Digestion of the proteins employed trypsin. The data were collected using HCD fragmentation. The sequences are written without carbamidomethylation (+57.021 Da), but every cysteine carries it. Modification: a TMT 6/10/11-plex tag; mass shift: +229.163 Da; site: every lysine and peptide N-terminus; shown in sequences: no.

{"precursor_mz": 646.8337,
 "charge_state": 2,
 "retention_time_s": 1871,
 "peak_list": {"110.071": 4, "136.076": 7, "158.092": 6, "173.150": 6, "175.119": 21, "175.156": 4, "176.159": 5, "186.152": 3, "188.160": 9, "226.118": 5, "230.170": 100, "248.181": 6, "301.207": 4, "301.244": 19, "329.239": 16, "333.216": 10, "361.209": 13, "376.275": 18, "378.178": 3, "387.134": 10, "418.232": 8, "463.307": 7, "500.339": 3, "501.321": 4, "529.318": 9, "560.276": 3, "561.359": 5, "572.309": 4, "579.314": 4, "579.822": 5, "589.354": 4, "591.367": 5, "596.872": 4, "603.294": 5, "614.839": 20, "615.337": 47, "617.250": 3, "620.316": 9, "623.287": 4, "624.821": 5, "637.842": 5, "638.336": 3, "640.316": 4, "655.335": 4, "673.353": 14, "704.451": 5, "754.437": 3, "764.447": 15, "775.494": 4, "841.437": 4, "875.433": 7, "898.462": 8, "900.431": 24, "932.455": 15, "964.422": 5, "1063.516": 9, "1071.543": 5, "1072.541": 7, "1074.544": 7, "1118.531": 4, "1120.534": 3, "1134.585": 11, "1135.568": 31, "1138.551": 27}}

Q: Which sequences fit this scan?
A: MGPGTPAGYGR
Posterior probability: 99%

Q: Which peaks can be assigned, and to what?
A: 175.119 y1; 620.316 y6; 875.433 y9; 932.455 y10; 361.209 b1; 418.232 b2; 572.309 b4; 673.353 b5; 841.437 b7; 898.462 b8; 1118.531 b10; 158.092 y1-NH3; 378.178 y3-NH3; 603.294 y6-NH3; 655.335 b5-H2O; 333.216 a1; 226.118 int. PAG; 136.076 immonium Y; 230.170 intact tag

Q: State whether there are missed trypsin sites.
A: None were missed.